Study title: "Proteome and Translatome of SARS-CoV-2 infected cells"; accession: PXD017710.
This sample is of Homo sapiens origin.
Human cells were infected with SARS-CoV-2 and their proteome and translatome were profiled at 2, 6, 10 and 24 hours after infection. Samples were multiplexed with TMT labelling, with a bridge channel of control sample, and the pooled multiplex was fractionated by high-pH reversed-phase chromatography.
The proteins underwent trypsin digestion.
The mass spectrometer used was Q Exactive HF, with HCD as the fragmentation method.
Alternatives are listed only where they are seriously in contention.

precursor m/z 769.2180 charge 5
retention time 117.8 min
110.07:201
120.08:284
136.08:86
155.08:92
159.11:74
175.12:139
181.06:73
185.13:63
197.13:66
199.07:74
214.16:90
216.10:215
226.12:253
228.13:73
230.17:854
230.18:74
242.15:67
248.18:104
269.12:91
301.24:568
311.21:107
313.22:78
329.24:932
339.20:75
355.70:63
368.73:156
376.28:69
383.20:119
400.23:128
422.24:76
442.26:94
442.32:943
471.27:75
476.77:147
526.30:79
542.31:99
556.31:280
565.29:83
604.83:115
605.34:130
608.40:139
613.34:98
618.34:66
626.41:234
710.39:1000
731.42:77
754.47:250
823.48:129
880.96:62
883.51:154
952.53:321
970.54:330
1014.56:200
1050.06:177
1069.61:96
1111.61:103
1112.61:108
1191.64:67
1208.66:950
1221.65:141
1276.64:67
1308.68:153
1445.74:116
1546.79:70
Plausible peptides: {"(+229.16)-VIPSQESVQLASQFPGAITLTHSGGHFIPAAAPQR": "98%"}
Modifications: a TMT 6/10/11-plex tag on the N-terminus
Error: +1.5 ppm
Matched intensity: 70%
From protein: Esterase OVCA2 (OVCA2, Q8WZ82)
Residues: 181-215
Taxon: Homo sapiens
Precursor neutral mass: 3841.054 Da
Assigned peaks:
- 110.07: immonium H
- 120.08: immonium F
- 155.08: int. PG
- 175.12: y1
- 185.13: int. LA
- 214.16: int. QL-CO
- 216.10: int. SQ
- 226.12: int. PQ
- 228.13: int. VQ
- 230.17: intact tag
- 242.15: int. QL
- 301.24: a1
- 329.24: b1
- 339.20: int. PGAI
- 355.70: y7 2+
- 383.20: y3-NH3
- 400.23: y3
- 442.32: b2
- 471.27: y4
- 542.31: y5
- 608.40: b4-H2O
- 613.34: y6
- 626.41: b4
- 710.39: y7
- 754.47: b5
- 823.48: y8
- 880.96: y17 2+
- 883.51: b6
- 952.53: b7-H2O
- 970.54: b7
- 1050.06: y21 2+
- 1069.61: b8
- 1221.65: y12
- 1308.68: y13
- 1445.74: y14
- 1546.79: y15
Probable second peptide in the scan: (+229.16)-VPPPWLIAMQR, charge 2, m/z 768.95; its peaks: y5 618.34, y6 731.42, y8 1014.56, y9 1111.61, y10 1208.66